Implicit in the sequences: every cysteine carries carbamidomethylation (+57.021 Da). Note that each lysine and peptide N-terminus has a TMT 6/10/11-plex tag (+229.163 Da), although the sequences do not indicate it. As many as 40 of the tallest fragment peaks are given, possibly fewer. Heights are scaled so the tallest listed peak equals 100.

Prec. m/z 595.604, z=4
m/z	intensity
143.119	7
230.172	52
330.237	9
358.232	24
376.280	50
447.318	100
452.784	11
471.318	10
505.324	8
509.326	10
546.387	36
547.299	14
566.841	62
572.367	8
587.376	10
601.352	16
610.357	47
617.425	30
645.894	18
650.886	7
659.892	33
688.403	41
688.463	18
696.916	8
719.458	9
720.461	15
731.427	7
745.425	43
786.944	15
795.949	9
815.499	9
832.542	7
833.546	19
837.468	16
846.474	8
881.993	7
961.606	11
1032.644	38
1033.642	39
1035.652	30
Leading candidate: TTDKLDSVGNTTAAVAK (99%)
Explained intensity: 69%; Cleavages seen: 14 of 16; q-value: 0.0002; Source protein: Putative K(+)-stimulated pyrophosphate-energized sodium pump (hppA, B8FXV7); Protein positions: 446-462; Taxon: Desulfitobacterium hafniense
Matched peaks: intact tag (230.172), y1 (376.280), y2 (447.318), b4(2+) (452.784), b5(2+) (509.326), y3 (546.387), b3 (547.299), b6(2+) (566.841), b7-18(2+) (601.352), b7(2+) (610.357), y4 (617.425), b8-18(2+) (650.886), b8(2+) (659.892), b9(2+) (688.403), y5 (688.463), b10(2+) (745.425), b11-18(2+) (786.944), b11(2+) (795.949), b12-18(2+) (837.468), b12(2+) (846.474), b13(2+) (881.993)

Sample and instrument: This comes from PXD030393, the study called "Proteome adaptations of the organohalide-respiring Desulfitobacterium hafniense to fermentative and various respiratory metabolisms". Sample origin: Desulfitobacterium hafniense DCB-2. Sample details: strain: DCB-2; material: cells; extract: OFF-Gel peptide fraction; fraction: 07. The digestion used trypsin. MS/MS on Orbitrap Fusion Lumos, fragmentation by HCD.